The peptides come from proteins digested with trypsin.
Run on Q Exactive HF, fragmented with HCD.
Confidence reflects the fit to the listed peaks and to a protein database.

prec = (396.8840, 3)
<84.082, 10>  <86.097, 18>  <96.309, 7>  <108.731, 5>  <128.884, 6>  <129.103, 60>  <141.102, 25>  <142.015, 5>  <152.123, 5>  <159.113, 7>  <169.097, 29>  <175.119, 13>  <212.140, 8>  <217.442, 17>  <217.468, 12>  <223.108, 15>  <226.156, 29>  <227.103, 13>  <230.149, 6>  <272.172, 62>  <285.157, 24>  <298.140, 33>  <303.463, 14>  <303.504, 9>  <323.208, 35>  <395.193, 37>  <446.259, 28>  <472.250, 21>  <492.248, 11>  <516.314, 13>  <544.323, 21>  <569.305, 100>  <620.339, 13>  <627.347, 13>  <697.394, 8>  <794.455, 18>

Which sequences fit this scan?
PAEPPKPAEPR [99%]

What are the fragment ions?
ion	m/z
y1	175.119
y2	272.172
y4	472.250
y5	569.305
y5 2+	285.157
y6	697.394
y7	794.455
y8 2+	446.259
b2	169.097
b3	298.140
b4	395.193
b5	492.248
b6	620.339
a2	141.102
int. PK	226.156
int. EP	227.103
int. PPK	323.208
Imm-K-NH3	84.082

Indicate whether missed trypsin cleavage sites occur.
Zero.